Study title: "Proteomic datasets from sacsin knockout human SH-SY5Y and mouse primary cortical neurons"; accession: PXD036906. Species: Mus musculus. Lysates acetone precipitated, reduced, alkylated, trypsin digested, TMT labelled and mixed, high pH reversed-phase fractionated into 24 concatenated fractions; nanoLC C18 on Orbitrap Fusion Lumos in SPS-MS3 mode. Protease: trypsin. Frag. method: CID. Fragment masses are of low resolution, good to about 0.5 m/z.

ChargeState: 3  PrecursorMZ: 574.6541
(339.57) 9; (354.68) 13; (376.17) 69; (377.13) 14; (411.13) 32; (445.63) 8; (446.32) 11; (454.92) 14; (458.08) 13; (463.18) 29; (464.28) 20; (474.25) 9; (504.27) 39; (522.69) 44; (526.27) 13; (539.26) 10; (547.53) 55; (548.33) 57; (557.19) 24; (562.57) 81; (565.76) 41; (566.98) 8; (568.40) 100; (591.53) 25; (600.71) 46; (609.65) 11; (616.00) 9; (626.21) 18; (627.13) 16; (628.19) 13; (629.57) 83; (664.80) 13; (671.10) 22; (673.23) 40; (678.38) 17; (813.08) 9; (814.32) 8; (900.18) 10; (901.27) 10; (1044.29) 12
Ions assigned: y1 (376.17); y2 (504.27); y4 (678.38); y7²⁺ (526.27); b6²⁺ (458.08); b7²⁺ (522.69); b9²⁺ (609.65); b8-H2O²⁺ (557.19); b9-H2O²⁺ (600.71); b10-H2O²⁺ (664.80); y1 iso1 (377.13)
Peptide: [TMT6plex]-ALEQPFESSQK[TMT6plex], confident, 99%
Elemental formula: C71[13C]8H126N16[15N]2O24
Theoretical neutral mass: 1720.9401 Da
Precursor error: +0.2 ppm
Share of listed intensity explained: 28%
Precursor neutral mass: 1720.940 Da